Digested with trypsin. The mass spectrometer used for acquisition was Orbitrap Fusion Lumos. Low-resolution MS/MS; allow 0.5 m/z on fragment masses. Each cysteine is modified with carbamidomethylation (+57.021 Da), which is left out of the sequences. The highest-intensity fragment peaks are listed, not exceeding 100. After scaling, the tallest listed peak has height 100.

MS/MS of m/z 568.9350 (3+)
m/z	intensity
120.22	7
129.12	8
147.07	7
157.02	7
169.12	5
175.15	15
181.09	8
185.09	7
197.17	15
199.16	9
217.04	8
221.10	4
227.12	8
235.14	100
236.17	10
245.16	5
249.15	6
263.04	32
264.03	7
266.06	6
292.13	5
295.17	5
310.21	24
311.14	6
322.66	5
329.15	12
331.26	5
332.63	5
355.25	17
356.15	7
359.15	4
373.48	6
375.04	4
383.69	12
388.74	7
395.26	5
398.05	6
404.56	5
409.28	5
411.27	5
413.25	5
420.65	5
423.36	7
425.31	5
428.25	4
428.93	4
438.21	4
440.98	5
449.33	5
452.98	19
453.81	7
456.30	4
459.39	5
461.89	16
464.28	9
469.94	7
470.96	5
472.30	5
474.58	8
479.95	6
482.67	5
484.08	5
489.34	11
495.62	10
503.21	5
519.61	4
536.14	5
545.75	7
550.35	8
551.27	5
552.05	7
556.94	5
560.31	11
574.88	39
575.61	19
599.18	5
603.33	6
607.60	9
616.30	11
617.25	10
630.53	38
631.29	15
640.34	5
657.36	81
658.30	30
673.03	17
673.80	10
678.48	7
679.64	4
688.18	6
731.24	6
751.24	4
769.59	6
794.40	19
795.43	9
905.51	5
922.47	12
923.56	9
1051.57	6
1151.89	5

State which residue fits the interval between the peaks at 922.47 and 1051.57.
The spacing of 129.10 matches glutamate (E), whose residue mass is 129.04.

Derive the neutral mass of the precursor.
Multiplying (m/z − 1.00728) by 3 gives a neutral mass of 1703.783 Da.

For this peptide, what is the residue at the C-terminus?
That is arginine (R).

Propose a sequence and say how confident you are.
DFLT(ph)PEQHPSNIAR (99%)

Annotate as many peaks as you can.
a2 = 235.14, y6 = 657.36, y10++ = 574.88, b2 = 263.04, y6 isotope = 658.30, y8-H2O++ = 452.98, y7 = 794.40, y12-H3PO4++ = 673.03, y8++ = 461.89, y1 = 175.15, y6++ = 329.15, y10+++ = 383.69, y8 = 922.47, y5 = 560.31, y11-H3PO4++ = 616.30, y9 = 1051.57, y6-NH3 = 640.34

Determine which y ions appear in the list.
y1, y5, y6, y7, y8, y9 and y10.

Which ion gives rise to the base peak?
m/z 235.14 is labelled a2, which refers to the first 2 residues (DF), charge 1+, minus CO.

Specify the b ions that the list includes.
b2.

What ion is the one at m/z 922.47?
Ion y8 is the peak at m/z 922.47: the last 8 residues (QHPSNIAR), charge 1+.